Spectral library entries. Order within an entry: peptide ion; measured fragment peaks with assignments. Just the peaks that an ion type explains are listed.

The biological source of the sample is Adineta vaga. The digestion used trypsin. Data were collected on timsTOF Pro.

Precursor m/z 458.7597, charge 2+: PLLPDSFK
211.145  0.02 "b2"; 213.085  0.02 "PD internal"; 282.109  0.05 "PDS-18 internal"; 300.119  0.07 "PDS internal"; 324.229  0.08 "b3"; 363.204  0.02 "y3-18"; 381.217  0.20 "y3"; 413.201  0.04 "LPDS internal";
447.190  0.05 "PDSF internal"; 496.242  0.10 "y4"; 575.283  0.10 "y5-18"; 593.294  1.00 "y5"; 688.364  0.08 "y6-18"; 706.378  0.43 "y6"; 819.458  0.22 "y7"
Probability correct: 0.99

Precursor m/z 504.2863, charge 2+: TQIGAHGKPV
215.137  0.17 "y2"; 323.184  0.40 "HGK internal"; 495.280  0.16 "parent-18^2+"; 537.319  0.10 "y5"; 608.316  0.13 "b6"; 648.316  0.14 "b7-17"; 665.375  0.48 "y7"; 775.428  0.09 "b8-18";
778.458  1.00 "y8"; 793.429  0.24 "b8"
Probability correct: 0.98